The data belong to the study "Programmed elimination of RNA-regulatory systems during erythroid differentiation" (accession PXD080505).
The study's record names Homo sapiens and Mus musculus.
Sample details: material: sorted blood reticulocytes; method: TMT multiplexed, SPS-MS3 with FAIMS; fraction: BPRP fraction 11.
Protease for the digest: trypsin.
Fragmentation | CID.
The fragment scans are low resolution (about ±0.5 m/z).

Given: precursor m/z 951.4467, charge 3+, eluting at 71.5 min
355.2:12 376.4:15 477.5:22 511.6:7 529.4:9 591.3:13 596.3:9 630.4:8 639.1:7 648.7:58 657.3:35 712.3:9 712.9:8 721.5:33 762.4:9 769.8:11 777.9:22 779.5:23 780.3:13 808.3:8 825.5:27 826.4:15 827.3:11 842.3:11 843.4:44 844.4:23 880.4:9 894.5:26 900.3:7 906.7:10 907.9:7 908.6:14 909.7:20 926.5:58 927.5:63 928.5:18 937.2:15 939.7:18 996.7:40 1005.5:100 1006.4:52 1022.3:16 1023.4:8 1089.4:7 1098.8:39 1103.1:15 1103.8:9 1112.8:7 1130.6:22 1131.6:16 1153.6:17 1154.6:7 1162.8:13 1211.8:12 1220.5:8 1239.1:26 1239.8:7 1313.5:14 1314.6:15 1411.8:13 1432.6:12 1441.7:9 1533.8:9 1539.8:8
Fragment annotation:
- 376.4: y1
- 477.5: y2
- 591.3: y3
- 779.5: y5
- 894.5: y6
- 1153.6: y8
- 1313.5: y9
- 1441.7: y10
- 721.5: y10^2
- 777.9: y11^2
- 842.3: y12^2
- 906.7: y13^2
- 1005.5: y15^2
- 1098.8: y16^2
- 1162.8: y17^2
- 1220.5: y18^2
- 529.4: b5
- 657.3: b6
- 843.4: b7
- 1411.8: b12
- 1539.8: b13
- 1103.1: b18^2
- 1239.1: b21^2
- 630.4: y4-18
- 762.4: y5-17
- 996.7: y15-18^2
- 1089.4: y16-18^2
- 825.5: b7-18
- 926.5: b8-18
- 927.5: b8-17
- 780.3: y5 13C
- 844.4: b7 13C
- 928.5: b8-17 13C
- 1154.6: y8 13C
Best hit: SVNLDQWTPEQIQC(cam)MQDMGNTK(tmt), 99%
Mods: carbamidomethylation on C14 and a TMT 6/10/11-plex tag on K22; Calculated mass: 2851.3142 Da; Precursor mass error: +1.4 ppm; Share of listed intensity explained: 65%; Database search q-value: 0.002; Organism: Mus musculus; Neutral mass: 2851.318 Da; Order not shown by the fragments: S1-L4, T8-P9, M15-Q16